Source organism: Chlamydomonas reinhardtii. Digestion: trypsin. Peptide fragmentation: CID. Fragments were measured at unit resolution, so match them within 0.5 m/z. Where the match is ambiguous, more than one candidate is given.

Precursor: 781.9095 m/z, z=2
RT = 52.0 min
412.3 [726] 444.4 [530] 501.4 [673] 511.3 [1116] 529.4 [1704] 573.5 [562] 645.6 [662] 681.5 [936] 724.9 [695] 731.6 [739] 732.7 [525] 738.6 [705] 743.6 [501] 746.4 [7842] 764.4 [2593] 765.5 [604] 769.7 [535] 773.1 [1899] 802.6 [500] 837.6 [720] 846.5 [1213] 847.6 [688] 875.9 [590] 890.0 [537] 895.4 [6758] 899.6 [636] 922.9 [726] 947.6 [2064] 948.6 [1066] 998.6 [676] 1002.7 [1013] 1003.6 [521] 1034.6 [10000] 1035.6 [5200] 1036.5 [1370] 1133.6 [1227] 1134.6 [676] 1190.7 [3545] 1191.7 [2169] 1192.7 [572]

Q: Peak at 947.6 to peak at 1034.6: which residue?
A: The two peaks differ by 87.0; this matches serine (S), residue mass 87.0.

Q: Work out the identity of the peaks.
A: 444.4 (y4); 573.5 (y5); 846.5 (y7); 947.6 (y8); 1034.6 (y9); 1133.6 (y10); 1190.7 (y11); 738.6 (y14++); 529.4 (b6); 412.3 (b5-H2O); 511.3 (b6-H2O); 501.4 (a6); 773.1 (precursor-H2O++); 847.6 (y7 M+1); 948.6 (y8 M+1); 1035.6 (y9 M+1); 1134.6 (y10 M+1); 1191.7 (y11 M+1)

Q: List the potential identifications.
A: {"SDGLGVSTC[Carbamidomethyl]IELALK": "99%"}

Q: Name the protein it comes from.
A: 3-oxoacyl-[acyl-carrier-protein] synthase (CHLRE_11g467723v5, A0A2K3D7U3), residues 315 to 329.

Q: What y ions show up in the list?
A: y4, y5, y7, y8, y9, y10, y11 and y14.

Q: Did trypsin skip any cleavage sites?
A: None present.